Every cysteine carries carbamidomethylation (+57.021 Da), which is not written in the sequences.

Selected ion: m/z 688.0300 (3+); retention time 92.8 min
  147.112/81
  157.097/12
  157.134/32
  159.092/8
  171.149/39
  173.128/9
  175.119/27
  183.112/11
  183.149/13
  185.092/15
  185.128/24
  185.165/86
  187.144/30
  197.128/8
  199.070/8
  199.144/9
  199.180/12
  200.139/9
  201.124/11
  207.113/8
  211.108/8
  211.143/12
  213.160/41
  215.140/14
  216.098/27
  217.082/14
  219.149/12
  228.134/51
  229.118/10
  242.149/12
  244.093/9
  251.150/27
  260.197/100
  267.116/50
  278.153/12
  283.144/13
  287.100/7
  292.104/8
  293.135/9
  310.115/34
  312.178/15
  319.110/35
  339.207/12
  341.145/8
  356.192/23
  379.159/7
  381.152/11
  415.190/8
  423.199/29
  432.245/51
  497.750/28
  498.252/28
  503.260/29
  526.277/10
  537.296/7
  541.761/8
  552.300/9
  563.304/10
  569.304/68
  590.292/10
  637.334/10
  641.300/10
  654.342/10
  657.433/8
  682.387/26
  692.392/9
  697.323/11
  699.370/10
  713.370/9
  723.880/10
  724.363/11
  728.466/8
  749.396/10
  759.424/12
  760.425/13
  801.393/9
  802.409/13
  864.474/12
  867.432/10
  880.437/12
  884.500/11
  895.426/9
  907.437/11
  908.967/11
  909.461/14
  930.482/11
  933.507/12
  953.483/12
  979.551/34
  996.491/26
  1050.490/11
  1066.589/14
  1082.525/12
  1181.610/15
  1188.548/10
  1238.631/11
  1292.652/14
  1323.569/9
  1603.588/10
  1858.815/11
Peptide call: (carb)-AIQFLHQDSPSLIHGDIK
Conf.: 99%
Could also be: none found
PTMs: carbamylation on the N-terminus; Calculated mass: 2061.0643 Da; Precursor error: +1.9 ppm; Explained intensity: 36%; Taxon: Homo sapiens
Annotation:
m/z 147.112: y1
m/z 260.197: y2
m/z 432.245: y4
m/z 569.304: y5
m/z 682.387: y6
m/z 979.551: y9
m/z 1066.589: y10
m/z 1181.610: y11
m/z 228.134: b2
m/z 356.192: b3
m/z 503.260: b4
m/z 996.491: b8
m/z 1292.652: y12-17
m/z 908.967: y16-18^2+
m/z 909.461: y16-17^2+
m/z 200.139: a2
m/z 310.115: int HGD
m/z 381.152: int HQD
m/z 423.199: int IHGD
m/z 526.277: int QFLH

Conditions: Origin (species): Homo sapiens. Sample conditions: material: cultured cells; fraction: HILIC fraction 10. Cleaved with trypsin. MS/MS fragmentation: HCD.